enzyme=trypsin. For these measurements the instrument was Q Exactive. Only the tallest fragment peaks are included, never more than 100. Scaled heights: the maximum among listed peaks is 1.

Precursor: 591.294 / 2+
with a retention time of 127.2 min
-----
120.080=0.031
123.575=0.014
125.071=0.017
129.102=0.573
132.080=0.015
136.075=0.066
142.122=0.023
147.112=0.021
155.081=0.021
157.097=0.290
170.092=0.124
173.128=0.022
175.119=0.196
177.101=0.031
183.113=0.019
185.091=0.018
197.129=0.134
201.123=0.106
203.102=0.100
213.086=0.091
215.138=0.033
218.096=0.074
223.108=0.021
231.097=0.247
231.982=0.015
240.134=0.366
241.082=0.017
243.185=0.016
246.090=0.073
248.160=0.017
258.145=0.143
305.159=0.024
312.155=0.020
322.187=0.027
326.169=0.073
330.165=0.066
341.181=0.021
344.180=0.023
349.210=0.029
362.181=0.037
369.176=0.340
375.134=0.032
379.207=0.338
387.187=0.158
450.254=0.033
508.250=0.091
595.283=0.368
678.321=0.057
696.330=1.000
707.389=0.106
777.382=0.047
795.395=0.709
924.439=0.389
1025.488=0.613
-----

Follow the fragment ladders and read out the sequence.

The neutral mass calculated from the precursor m/z 591.294 and charge 2+ is 1180.573 Da.

y ions read from the C-terminal end; the starting point is water plus a proton (19.018):
y1 175.119: +156.101 = R
y2 322.187: +147.068 = F
y3 379.207: +57.020 = G
y4 508.250: +129.043 = E
y5 595.283: +87.033 = S
y6 696.330: +101.047 = T
y7 795.395: +99.065 = V
y8 924.439: +129.044 = E
y9 1025.488: +101.049 = T
Step from the last y ion to MH+: 156.09 = perhaps R, or G + V (order unknown)

Take a proton (1.007) as the start and read the b series from the N-terminus:
b? 157.097: +156.090 = perhaps R, or G + V (order unknown)
b? 258.145: +101.048 = T
b? 387.187: +129.042 = E

From these steps alone: [156.090 Da]TEVTSEGFR.

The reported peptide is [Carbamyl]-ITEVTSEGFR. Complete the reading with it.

156.090: [Carbamyl]-I, 156.090 by calculation
Total: 1180.572 Da calculated, 1180.573 Da from the precursor.

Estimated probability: 0.90
Explained peaks: 175.119 y1; 322.187 y2; 379.207 y3; 508.250 y4; 595.283 y5; 696.330 y6; 795.395 y7; 924.439 y8; 1025.488 y9; 157.097 b1; 258.145 b2; 387.187 b3; 305.159 y2-17; 362.181 y3-17; 678.321 y6-18; 777.382 y7-18; 240.134 b2-18; 369.176 b3-18; 129.102 a1; 173.128 VT-28 internal; 183.113 VT-18 internal; 201.123 VT internal; 203.102 TE-28 internal; 213.086 TE-18 internal; 231.097 TE internal; 312.155 TEV-18 internal; 330.165 TEV internal; 120.080 imm(F)